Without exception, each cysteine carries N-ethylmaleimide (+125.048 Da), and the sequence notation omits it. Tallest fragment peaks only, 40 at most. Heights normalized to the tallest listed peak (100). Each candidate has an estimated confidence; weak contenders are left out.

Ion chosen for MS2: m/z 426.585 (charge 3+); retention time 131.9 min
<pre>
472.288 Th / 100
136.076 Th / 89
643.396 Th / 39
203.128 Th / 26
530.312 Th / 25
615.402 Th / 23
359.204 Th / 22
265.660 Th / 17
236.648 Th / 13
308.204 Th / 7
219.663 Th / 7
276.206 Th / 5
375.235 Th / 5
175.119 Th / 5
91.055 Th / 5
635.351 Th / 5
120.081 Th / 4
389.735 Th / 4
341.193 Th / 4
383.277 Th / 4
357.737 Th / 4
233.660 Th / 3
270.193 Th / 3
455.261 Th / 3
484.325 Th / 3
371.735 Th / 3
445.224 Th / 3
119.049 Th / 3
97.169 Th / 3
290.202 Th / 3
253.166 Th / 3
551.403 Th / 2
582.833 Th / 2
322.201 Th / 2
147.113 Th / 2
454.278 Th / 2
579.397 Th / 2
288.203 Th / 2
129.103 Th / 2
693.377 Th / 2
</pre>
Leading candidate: IRIM[+15.9949]LYPSRI
Reliability: 99%
Modified residues: oxidation on M4 | Molecular formula: C58H100N16O14S | Explained intensity: 75% | Bond coverage: 8 of 9 | Species: Drosophila melanogaster | Observed mass: 1276.733 Da
Explained peaks: y4+ 472.288, imm. Y 136.076, b5+ 643.396, b4+ 530.312, a5+ 615.402, b4++ 265.660, y4++ 236.648, y3+ 375.235, y5+ 635.351, int. PSR 341.193, b3+ 383.277, b2+ 270.193, y4-NH3+ 455.261, b2-NH3+ 253.166, y9++ 582.833, b5++ 322.201, y4-H2O+ 454.278, b5-CH4SO+ 579.397, y2+ 288.203

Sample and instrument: In terms of species, the sample is from Drosophila melanogaster. Sample conditions: strain: S2R+; material: cells; genotype: control knockdown (lacZ dsRNA). Enzyme used for proteolysis: trypsin. The instrument was Q Exactive Plus, and the fragmentation method was HCD.